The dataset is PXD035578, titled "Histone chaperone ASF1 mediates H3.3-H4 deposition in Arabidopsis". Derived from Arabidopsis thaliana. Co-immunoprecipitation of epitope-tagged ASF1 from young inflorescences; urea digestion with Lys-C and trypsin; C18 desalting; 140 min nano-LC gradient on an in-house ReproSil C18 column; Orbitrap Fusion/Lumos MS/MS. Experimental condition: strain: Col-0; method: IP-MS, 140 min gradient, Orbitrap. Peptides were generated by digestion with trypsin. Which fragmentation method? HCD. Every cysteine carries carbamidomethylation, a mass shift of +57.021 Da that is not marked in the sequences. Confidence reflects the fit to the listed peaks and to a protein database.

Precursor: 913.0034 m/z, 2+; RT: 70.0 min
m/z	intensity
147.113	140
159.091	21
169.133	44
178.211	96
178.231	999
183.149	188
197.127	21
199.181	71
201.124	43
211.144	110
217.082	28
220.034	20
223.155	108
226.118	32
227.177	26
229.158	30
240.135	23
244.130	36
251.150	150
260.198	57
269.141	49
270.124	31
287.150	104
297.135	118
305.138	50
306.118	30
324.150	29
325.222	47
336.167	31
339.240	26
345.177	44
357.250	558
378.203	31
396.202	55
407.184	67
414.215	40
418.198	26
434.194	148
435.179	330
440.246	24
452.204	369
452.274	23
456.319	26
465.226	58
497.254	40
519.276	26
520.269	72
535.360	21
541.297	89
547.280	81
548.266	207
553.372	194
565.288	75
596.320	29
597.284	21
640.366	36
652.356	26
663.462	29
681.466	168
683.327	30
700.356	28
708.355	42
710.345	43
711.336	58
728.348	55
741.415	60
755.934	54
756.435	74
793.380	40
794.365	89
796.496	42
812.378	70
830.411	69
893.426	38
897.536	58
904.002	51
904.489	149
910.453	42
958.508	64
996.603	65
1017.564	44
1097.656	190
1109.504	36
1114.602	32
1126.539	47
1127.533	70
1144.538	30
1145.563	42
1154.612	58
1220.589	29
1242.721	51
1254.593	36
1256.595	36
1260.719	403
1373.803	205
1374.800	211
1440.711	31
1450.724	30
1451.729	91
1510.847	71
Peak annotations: {"147.11": "y(1)", "159.09": "immonium W", "169.13": "int PV-CO", "183.15": "int PI-CO", "197.13": "int PV", "201.12": "int TV", "211.14": "int PI", "217.08": "int TD", "223.16": "int HL-CO", "244.13": "int DK", "251.15": "int HL", "260.20": "y(2)", "287.15": "a(2)", "297.14": "b(2)-H2O", "325.22": "int KPV", "339.24": "y(3)-H2O", "345.18": "int TDK", "357.25": "y(3)", "378.20": "int LYT", "414.22": "int HLY", "434.19": "b(3)-H2O", "435.18": "b(3)-NH3", "452.20": "b(3)", "456.32": "y(4)", "547.28": "b(4)-H2O", "548.27": "b(4)-NH3", "553.37": "y(5)", "565.29": "b(4)", "681.47": "y(6)", "700.36": "a(5)", "710.35": "b(5)-H2O", "728.35": "b(5)", "755.93": "y(13) 2+", "756.44": "y(13) 2+ isotope", "796.50": "y(7)", "812.38": "b(6)-NH3", "897.54": "y(8)", "904.00": "p-H2O 2+", "904.49": "p-NH3 2+", "910.45": "b(7)-H2O", "996.60": "y(9)", "1097.66": "y(10)", "1126.54": "b(9)-H2O", "1144.54": "b(9)", "1242.72": "y(11)-H2O", "1260.72": "y(11)", "1373.80": "y(12)", "1374.80": "y(12) isotope", "1451.73": "b(12)-NH3", "1510.85": "y(13)"}
Leading candidate: QWHLYTVTDKPVPIK
Conf.: 0.99
Runners-up: none
Modified residues: none; Error: -0.6 ppm; Explained intensity: 64%